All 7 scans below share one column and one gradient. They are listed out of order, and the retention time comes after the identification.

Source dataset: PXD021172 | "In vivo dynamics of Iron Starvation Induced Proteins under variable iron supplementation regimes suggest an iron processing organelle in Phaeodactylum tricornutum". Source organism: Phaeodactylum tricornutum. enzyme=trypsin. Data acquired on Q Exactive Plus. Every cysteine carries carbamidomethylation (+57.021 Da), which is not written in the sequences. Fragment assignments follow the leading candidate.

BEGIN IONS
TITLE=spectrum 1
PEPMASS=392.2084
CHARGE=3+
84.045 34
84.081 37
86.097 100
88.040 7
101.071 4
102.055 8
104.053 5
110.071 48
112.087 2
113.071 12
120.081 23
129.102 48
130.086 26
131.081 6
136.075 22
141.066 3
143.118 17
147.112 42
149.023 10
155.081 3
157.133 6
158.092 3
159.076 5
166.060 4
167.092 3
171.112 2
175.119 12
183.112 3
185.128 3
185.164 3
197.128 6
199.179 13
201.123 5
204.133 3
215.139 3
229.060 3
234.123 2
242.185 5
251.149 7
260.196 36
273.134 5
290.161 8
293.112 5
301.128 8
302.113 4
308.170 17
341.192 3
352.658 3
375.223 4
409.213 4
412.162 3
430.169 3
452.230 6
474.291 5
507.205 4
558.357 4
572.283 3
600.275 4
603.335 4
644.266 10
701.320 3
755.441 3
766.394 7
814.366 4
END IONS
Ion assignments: [(84.05, "immonium E-H2O"), (84.08, "immonium K-NH3"), (86.10, "immonium L/I"), (88.04, "immonium D"), (102.06, "immonium E"), (110.07, "immonium H"), (129.10, "y_1-H2O"), (130.09, "y_1-NH3"), (131.08, "a_2"), (136.08, "immonium Y"), (141.07, "b_2-H2O"), (143.12, "int. GI-CO"), (147.11, "y_1"), (159.08, "b_2"), (171.11, "int. GI"), (242.19, "y_2-H2O"), (251.15, "int. IH"), (260.20, "y_2"), (273.13, "int. HY-CO"), (293.11, "int. YE"), (301.13, "int. HY"), (308.17, "int. GIH"), (375.22, "y_3"), (409.21, "b_4"), (412.16, "int. HYE-H2O"), (430.17, "int. HYE"), (452.23, "y_7 2+"), (474.29, "y_4"), (507.21, "int. YEVD"), (572.28, "b_5"), (603.34, "y_5"), (701.32, "b_6"), (766.39, "y_6")]
Sequence: TGIHYEVDLK, 0.99
RT (min): 30.9

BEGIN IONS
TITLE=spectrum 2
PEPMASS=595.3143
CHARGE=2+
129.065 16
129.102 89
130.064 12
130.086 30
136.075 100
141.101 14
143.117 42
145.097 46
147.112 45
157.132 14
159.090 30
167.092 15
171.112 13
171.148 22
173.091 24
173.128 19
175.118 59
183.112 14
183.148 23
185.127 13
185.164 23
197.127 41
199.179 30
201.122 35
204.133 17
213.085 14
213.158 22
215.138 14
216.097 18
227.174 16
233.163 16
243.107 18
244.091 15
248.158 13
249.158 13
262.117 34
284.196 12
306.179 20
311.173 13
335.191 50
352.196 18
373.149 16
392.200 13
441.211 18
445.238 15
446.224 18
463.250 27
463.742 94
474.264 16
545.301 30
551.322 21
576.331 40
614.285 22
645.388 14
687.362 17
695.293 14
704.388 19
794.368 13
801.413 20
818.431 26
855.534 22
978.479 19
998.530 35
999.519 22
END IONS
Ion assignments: [(129.10, "y_1-H2O"), (130.09, "y_1-NH3"), (147.11, "y_1"), (197.13, "a_2"), (248.16, "y_2"), (335.19, "y_3"), (445.24, "y_4-H2O"), (446.22, "y_4-NH3"), (463.25, "y_4"), (576.33, "y_5"), (614.29, "b_5"), (687.36, "y_6-NH3"), (704.39, "y_6"), (801.41, "y_7-NH3"), (818.43, "y_7")]
Sequence: [-17.0265]-QIFNQIQSTK, 0.99
RT (min): 55.0

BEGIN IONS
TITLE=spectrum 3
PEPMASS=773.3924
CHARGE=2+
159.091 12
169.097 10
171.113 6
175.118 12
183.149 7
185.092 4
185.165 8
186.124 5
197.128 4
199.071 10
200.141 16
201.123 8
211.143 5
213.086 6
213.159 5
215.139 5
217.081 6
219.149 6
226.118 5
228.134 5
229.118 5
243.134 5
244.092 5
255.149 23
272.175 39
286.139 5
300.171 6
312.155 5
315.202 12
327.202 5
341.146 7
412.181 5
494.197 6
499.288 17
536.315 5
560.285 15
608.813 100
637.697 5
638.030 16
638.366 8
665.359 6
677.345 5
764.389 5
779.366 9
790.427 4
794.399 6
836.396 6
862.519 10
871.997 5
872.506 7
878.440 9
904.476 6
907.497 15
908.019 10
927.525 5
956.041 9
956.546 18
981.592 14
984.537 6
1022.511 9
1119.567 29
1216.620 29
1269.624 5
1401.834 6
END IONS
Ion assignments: [(175.12, "y_1"), (199.07, "b_2-H2O"), (217.08, "b_2"), (312.16, "b_3-H2O"), (536.32, "y_4"), (560.29, "y_9 2+"), (608.81, "y_10 2+"), (665.36, "y_5"), (764.39, "precursor-H2O 2+"), (794.40, "y_6"), (1022.51, "y_8"), (1119.57, "y_9"), (1216.62, "y_10")]
Sequence: ESLPPDLEEFITR, 0.99
RT (min): 68.1

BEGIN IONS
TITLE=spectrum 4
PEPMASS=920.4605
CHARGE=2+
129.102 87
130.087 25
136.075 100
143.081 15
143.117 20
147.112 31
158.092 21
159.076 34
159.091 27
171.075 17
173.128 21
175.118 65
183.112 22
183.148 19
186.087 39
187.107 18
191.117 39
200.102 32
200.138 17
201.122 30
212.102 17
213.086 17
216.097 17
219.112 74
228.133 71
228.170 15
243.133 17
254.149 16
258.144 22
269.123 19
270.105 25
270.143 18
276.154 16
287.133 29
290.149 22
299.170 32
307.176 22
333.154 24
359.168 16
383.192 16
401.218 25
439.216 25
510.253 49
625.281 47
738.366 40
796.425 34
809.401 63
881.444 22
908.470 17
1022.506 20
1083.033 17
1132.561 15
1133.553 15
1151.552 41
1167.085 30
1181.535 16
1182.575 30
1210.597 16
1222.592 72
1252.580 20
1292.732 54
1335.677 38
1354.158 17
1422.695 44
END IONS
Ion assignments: [(129.10, "y_1-H2O"), (130.09, "y_1-NH3"), (136.08, "immonium Y"), (143.08, "int. AA"), (147.11, "y_1"), (173.13, "int. SL-CO"), (183.11, "int. SL-H2O"), (191.12, "a_2"), (200.10, "int. AQ"), (201.12, "int. SL"), (216.10, "int. QS"), (219.11, "b_2"), (258.14, "y_2-H2O"), (269.12, "int. AQS-H2O"), (276.15, "y_2"), (287.13, "int. AQS"), (290.15, "b_3"), (439.22, "y_3"), (510.25, "y_4"), (625.28, "y_5"), (738.37, "y_6"), (809.40, "y_7"), (908.47, "y_8"), (1022.51, "y_9"), (1133.55, "y_10-H2O"), (1151.55, "y_10"), (1222.59, "y_11"), (1335.68, "y_12"), (1422.70, "y_13")]
Sequence: FAAQSLAENVALDAYEK, 0.99
RT (min): 58.9

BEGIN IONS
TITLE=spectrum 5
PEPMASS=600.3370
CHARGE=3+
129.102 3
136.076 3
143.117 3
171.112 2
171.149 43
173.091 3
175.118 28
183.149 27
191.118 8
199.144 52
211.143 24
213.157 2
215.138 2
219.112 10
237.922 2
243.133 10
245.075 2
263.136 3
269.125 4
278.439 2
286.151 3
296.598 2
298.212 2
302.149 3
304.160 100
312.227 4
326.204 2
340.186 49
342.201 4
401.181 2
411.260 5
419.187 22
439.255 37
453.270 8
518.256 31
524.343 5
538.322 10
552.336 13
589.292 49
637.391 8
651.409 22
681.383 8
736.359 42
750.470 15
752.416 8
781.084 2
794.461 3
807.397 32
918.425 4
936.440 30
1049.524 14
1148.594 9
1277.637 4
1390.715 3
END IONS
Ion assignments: [(143.12, "int. AV-CO"), (171.11, "int. AV"), (171.15, "a_2"), (175.12, "y_1"), (183.15, "int. LP-CO"), (191.12, "int. AF-CO"), (199.14, "b_2"), (211.14, "int. LP"), (215.14, "int. LE-CO"), (219.11, "int. AF"), (243.13, "int. LE"), (245.08, "int. DE"), (286.15, "y_2-H2O"), (304.16, "y_2"), (312.23, "b_3"), (340.19, "int. PLE"), (342.20, "int. LEV"), (401.18, "y_3-H2O"), (419.19, "y_3"), (439.26, "int. PLEV"), (453.27, "int. LPLE"), (518.26, "y_4"), (552.34, "int. PLEVI"), (589.29, "y_5"), (651.41, "b_6"), (681.38, "int. PLEVIE"), (736.36, "y_6"), (750.47, "b_7"), (807.40, "y_7"), (918.43, "y_8-H2O"), (936.44, "y_8"), (1049.52, "y_9"), (1148.59, "y_10"), (1277.64, "y_11"), (1390.72, "y_12")]
Sequence: VVLPLEVIEAFAVDER, 0.99
RT (min): 94.1

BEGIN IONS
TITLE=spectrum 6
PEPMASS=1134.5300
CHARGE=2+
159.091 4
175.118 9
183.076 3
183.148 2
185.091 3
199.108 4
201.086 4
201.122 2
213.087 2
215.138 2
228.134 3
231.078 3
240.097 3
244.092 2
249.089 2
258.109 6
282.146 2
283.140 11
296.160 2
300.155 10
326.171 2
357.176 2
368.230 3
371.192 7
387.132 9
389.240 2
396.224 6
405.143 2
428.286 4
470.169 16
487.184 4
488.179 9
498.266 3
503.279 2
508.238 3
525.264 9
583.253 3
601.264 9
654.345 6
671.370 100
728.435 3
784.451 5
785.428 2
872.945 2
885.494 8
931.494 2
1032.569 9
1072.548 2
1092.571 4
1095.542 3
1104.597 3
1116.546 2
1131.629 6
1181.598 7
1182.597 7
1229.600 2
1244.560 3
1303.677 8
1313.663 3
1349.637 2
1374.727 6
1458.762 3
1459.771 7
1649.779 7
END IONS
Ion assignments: [(215.14, "int. TL"), (228.13, "int. NL"), (231.08, "int. M[+15.9949]T-H2O"), (240.10, "b_2-H2O"), (244.09, "int. DAG"), (249.09, "int. M[+15.9949]T"), (258.11, "b_2"), (283.14, "int. PAN"), (357.18, "int. NLE"), (387.13, "b_3-H2O"), (389.24, "y_3"), (396.22, "int. IPAN"), (405.14, "b_3"), (488.18, "b_4-H2O"), (503.28, "y_4"), (525.26, "int. PANLE"), (601.26, "b_5-H2O"), (654.35, "y_6-NH3"), (671.37, "y_6"), (784.45, "y_7"), (872.95, "y_16-H2O 2+"), (885.49, "y_8"), (1032.57, "y_9"), (1131.63, "y_10"), (1303.68, "y_12"), (1374.73, "y_13"), (1649.78, "y_15")]
Sequence: EQM[+15.9949]TLCDAGDVFTIPANLEK, 0.99
RT (min): 65.7

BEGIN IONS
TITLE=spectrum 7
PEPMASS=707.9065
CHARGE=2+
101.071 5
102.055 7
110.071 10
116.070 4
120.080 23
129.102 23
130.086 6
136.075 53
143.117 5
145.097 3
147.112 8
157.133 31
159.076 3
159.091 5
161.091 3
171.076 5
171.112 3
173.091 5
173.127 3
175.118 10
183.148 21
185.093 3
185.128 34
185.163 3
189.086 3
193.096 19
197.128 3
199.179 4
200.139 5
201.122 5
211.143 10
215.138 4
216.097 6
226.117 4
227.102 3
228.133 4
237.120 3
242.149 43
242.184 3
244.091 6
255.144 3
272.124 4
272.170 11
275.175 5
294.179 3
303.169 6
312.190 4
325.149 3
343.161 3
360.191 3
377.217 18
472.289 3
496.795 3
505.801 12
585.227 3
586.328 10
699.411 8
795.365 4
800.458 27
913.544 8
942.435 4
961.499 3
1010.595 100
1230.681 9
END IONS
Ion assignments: [(136.08, "immonium Y"), (143.12, "int. LG-CO"), (157.13, "a_2"), (171.11, "int. LG"), (173.13, "int. TV-CO"), (175.12, "y_1"), (183.15, "int. PI-CO"), (185.13, "b_2"), (197.13, "int. VP"), (200.14, "int. IN-CO"), (201.12, "int. TV"), (211.14, "int. PI"), (215.14, "int. IT"), (216.10, "int. NT"), (228.13, "int. IN"), (242.15, "b_3"), (255.14, "y_2-NH3"), (272.17, "y_2"), (294.18, "int. PIT-H2O"), (312.19, "int. PIT"), (472.29, "y_4"), (496.80, "y_9-H2O 2+"), (505.80, "y_9 2+"), (586.33, "y_5"), (699.41, "y_6"), (800.46, "y_7"), (913.54, "y_8"), (1010.60, "y_9"), (1230.68, "y_11")]
Sequence: ALGYPITINTVPR, 0.99
RT (min): 53.2